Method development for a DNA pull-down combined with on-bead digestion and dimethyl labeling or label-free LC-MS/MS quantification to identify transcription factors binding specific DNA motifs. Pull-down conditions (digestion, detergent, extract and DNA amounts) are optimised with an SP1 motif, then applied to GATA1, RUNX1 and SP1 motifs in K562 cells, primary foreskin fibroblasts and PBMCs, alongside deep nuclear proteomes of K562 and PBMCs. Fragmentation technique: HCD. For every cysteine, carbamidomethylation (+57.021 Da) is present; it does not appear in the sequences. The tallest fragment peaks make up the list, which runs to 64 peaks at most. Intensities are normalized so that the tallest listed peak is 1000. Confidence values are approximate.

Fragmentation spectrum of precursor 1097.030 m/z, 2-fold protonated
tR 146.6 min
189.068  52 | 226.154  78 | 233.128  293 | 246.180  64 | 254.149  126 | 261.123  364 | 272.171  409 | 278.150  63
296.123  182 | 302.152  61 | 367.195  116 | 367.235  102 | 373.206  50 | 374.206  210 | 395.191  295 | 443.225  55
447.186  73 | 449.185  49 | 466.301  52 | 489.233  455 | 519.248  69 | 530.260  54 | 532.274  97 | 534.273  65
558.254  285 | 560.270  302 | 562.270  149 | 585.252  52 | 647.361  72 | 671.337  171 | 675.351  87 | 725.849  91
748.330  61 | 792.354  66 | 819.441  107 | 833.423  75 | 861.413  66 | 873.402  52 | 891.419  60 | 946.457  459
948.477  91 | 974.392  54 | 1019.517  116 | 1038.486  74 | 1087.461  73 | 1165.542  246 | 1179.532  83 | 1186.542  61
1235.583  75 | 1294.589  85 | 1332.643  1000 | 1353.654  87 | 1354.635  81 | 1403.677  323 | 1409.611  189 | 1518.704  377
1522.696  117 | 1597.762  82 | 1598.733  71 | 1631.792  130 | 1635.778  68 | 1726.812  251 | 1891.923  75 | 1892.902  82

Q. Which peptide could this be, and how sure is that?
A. MGIPYLDAPSEAEASCAALVK (secure)

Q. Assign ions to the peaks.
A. 1332.643 is y(13); 946.457 is y(18)++; 489.233 is int PYLD; 1518.704 is y(15); 1403.677 is y(14); 560.270 is int PYLDA; 374.206 is int IPY; 562.270 is b(5); 1631.792 is y(16); 1019.517 is y(10); 819.441 is y(8); 948.477 is y(9); 675.351 is b(6); 1235.583 is y(12); 833.423 is a(8); 1891.923 is y(18); 647.361 is a(6); 861.413 is b(8); 534.273 is a(5); 246.180 is y(2); 302.152 is b(3); 189.068 is b(2); 585.252 is int PSEAEA